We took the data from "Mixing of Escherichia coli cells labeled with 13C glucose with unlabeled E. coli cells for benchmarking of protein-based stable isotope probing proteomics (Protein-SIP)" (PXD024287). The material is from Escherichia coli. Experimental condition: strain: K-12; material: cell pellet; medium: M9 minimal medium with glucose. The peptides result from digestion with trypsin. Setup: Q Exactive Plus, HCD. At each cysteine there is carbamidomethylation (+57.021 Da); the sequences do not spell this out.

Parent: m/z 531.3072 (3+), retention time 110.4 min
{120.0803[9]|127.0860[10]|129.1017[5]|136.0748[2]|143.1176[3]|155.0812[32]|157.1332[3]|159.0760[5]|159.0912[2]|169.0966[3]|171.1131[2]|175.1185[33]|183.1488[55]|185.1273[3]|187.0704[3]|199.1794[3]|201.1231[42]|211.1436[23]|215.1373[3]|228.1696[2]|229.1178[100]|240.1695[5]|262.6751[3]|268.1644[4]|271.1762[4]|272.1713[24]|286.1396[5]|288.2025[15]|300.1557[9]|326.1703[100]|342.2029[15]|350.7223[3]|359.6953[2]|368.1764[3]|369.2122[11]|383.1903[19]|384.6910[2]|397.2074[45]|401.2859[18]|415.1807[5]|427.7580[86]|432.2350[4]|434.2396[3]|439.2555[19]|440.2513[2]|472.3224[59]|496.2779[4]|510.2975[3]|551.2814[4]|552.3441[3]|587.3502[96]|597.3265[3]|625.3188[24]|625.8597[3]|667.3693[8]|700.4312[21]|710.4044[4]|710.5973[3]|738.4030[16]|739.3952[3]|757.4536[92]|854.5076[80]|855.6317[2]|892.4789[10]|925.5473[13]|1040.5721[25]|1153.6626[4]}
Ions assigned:
127.0860,internal PG-CO
143.1176,internal GI-CO
155.0812,internal PG
157.1332,internal AL-CO
159.0760,internal DA-CO
169.0966,internal AP
171.1131,internal GI
175.1185,y(1)
183.1488,internal IP-CO
185.1273,internal AL
187.0704,internal DA
201.1231,a(2)
211.1436,internal IP
229.1178,b(2)
268.1644,internal PGI
271.1762,y(2)-NH3
286.1396,internal GID
288.2025,y(2)
300.1557,internal IDA
326.1703,internal PID
342.2029,b(3)
350.7223,y(6)^2
383.1903,internal PGID
397.2074,internal PIDA
401.2859,y(3)
427.7580,y(8)^2
439.2555,b(4)
472.3224,y(4)
551.2814,internal PIDAPG
552.3441,b(5)
587.3502,y(5)
625.8597,y(12)^2
667.3693,b(6)
700.4312,y(6)
710.4044,a(7)
738.4030,b(7)
757.4536,y(7)
854.5076,y(8)
892.4789,b(9)
925.5473,y(9)
1040.5721,y(10)
1153.6626,y(11)
Possible peptides:
1) VEIPIDAPGIDALLR (very high)
Modified residues: none; Precursor mass error: +1.0 ppm; Bond coverage: 13 of 14; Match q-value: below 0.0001; Organism: Escherichia coli; Measured neutral mass: 1590.900 Da